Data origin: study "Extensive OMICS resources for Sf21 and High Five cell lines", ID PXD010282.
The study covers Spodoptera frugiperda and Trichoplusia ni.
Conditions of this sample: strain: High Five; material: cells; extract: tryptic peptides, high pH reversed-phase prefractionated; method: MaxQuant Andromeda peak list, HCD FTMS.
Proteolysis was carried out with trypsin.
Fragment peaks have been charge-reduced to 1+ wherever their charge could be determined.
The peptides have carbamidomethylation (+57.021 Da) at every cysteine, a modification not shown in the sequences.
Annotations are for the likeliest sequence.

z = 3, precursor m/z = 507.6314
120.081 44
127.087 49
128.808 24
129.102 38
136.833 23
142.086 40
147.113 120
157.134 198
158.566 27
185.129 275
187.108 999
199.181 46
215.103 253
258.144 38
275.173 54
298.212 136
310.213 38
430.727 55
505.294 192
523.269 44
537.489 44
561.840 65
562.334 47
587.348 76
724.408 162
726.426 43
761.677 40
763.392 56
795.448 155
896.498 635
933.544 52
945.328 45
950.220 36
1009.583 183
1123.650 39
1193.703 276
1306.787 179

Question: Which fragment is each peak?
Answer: [(147.113, "y1"), (275.173, "y2"), (587.348, "y5"), (724.408, "y6"), (795.448, "y7"), (896.498, "y8"), (1009.583, "y9"), (505.294, "y9++"), (561.840, "y10++"), (1193.703, "y11"), (1306.787, "y12"), (215.103, "b2"), (129.102, "y1-H2O"), (258.144, "y2-NH3"), (187.108, "a2"), (157.134, "internal IA-CO"), (185.129, "internal IA"), (298.212, "internal IAL")]

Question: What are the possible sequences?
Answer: DVIALLTAHNVVQK (0.99)

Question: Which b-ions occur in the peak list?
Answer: b2.

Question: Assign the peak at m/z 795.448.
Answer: m/z: 795.448 | Ion: y7 | Description: the last 7 residues (AHNVVQK), charge 1+

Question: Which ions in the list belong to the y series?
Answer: y1, y2, y5, y6, y7, y8, y9, y10, y11 and y12.

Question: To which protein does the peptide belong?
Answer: tRNA (34-2'-O)-methyltransferase regulator WDR6 (LOC113500277, A0A7E5W840, Trichoplusia ni), residues 109 to 122.